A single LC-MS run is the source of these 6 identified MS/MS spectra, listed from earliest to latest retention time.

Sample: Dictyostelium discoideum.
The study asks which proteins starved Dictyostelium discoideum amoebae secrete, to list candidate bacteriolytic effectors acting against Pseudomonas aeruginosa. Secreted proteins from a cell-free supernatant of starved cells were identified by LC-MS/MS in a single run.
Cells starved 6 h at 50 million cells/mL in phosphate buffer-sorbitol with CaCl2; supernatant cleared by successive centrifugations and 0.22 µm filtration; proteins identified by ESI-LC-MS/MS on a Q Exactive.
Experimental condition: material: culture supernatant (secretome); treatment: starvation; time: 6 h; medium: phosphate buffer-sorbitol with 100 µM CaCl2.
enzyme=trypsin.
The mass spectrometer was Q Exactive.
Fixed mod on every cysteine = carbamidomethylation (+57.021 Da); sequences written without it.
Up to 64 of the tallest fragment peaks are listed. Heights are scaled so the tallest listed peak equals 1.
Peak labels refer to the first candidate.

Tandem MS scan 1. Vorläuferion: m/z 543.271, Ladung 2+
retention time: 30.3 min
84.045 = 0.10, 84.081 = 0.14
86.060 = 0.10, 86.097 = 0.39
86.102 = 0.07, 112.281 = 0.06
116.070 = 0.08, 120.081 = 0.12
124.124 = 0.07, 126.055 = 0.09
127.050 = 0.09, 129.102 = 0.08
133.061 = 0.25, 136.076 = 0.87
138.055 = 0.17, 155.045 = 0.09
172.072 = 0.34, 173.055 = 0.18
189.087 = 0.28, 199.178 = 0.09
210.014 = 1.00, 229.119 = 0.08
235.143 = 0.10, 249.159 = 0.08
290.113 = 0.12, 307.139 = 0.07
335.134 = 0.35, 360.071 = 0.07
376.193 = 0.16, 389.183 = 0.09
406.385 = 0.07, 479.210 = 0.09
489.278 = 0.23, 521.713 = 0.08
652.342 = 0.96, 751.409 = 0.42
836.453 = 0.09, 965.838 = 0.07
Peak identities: 376.193 y4; 489.278 y5 +L; 652.342 y6 +Y; 751.409 y7 +V; 172.072 b2 +GN; 335.134 b3 +Y; 155.045 b2-NH3; 307.139 a3; 86.097 L/I immonium; 136.076 Y immonium
Best candidate: GNYVYLSGGR (confidence 99%)
Modifications: none | Molecular formula: C48H72N14O15 | Theoretical neutral mass: 1084.5302 Da | Matched intensity: 50% | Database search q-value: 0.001 | Taxon: Dictyostelium discoideum | Neutral mass: 1084.527 Da

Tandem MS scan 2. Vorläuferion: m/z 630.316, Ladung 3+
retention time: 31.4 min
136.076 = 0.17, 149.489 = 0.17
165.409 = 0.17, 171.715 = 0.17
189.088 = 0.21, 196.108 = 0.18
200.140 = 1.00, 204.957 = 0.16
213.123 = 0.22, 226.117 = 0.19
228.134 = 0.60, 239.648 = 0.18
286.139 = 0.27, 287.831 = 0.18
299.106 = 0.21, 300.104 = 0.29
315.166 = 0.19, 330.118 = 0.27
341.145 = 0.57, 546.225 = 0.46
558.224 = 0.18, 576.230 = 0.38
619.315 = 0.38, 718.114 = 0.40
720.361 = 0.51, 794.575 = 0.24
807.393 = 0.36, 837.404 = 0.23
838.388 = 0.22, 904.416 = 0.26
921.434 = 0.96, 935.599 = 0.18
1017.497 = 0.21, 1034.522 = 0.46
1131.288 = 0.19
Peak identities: 619.315 y6; 720.361 y7 +T; 807.393 y8 +S; 921.434 y9 +N; 1034.522 y10 +L; 228.134 b2 +NI; 315.166 b3 +S; 904.416 y9-NH3; 1017.497 y10-NH3; 837.404 b9-H2O; 838.388 b9-NH3; 200.140 a2; 189.088 int(ST); 226.117 int(PGA); 341.145 int(PGAD)
Best candidate: NISPGADTVLNSTTNTGAR (confidence 90%)
Modifications: none | Molecular formula: C76H129N25O31 | Theoretical neutral mass: 1887.9286 Da | Matched intensity: 58% | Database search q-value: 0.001 | Taxon: Dictyostelium discoideum | Neutral mass: 1887.926 Da

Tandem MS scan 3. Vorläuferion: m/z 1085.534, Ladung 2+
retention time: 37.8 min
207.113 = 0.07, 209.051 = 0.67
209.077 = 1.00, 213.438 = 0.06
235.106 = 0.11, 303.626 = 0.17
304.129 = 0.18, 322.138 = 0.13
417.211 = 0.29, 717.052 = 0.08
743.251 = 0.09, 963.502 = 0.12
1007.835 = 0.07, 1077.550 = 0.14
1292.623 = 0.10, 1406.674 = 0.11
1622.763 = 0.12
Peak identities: 963.502 y9; 1077.550 y10 +N; 1292.623 y12 +SQ; 1406.674 y13 +N; 1622.763 y15 +SE; 235.106 b2 +SF; 322.138 b3 +S; 304.129 b3-H2O; 417.211 b4-H2O; 207.113 a2
Best candidate: SFSILSENSQNSQQTASTIK (confidence 90%)
Modifications: none | Molecular formula: C90H148N26O36 | Theoretical neutral mass: 2169.0550 Da | Matched intensity: 39% | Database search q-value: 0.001 | Taxon: Dictyostelium discoideum | Neutral mass: 2169.053 Da

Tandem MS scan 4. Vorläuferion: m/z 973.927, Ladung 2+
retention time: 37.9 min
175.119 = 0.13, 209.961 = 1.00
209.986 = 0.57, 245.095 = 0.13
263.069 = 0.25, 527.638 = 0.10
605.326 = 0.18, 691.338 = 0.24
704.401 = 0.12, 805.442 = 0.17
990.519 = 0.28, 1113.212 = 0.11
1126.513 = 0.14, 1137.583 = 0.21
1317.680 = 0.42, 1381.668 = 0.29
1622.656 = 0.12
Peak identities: 175.119 y1 +R; 605.326 y5; 704.401 y6 +V; 805.442 y7 +T; 990.519 y9 +GQ; 1137.583 y10 +F; 1381.668 y12 +PM(+15.99); 691.338 y12^2+; 263.069 b2 +M(+15.99)D; 1317.680 y12-CH4SO; 245.095 int(PM(+15.99))
Best candidate: M(+15.99)DSTDPM(+15.99)FGQTVTTLDR (confidence 99%)
Modifications: oxidation on M1 and oxidation on M7 | Molecular formula: C79H127N21O32S2 | Theoretical neutral mass: 1945.8397 Da | Matched intensity: 54% | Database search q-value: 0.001 | Taxon: Dictyostelium discoideum | Neutral mass: 1945.839 Da

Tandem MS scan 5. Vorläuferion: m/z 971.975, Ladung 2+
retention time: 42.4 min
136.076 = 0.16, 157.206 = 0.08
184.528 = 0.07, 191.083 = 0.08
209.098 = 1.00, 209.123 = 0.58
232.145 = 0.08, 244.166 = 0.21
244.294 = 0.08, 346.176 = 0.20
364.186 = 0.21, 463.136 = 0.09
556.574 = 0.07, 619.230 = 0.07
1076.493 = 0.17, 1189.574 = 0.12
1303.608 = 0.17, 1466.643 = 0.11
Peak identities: 244.166 y2 +PK; 1076.493 y10; 1189.574 y11 +L; 1303.608 y12 +N; 364.186 b3 +ISY; 346.176 b3-H2O; 136.076 Y immonium
Best candidate: ISYLYNLSSDSNDQVPK (confidence 90%)
Modifications: none | Molecular formula: C85H131N21O31 | Theoretical neutral mass: 1941.9320 Da | Matched intensity: 35% | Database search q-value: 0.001 | Taxon: Dictyostelium discoideum | Neutral mass: 1941.935 Da

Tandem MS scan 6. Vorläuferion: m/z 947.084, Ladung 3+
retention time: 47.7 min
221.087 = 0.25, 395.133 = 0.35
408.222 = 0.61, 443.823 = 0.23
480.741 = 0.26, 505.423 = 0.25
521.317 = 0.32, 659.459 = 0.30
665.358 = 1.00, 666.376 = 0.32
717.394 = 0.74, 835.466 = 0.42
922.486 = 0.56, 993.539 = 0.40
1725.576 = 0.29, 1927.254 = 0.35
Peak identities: 408.222 y3 +NFK; 521.317 y4 +I; 665.358 y6 +GS; 835.466 y8 +GL; 922.486 y9 +S; 993.539 y10 +A; 395.133 b3 +AYC
Best candidate: AYCCQYGYTATTGYDAASGLGSINFK (confidence 90%)
Modifications: only the fixed ones | Molecular formula: C124H179N31O42S2 | Theoretical neutral mass: 2838.2265 Da | Matched intensity: 55% | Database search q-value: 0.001 | Neutral mass: 2838.230 Da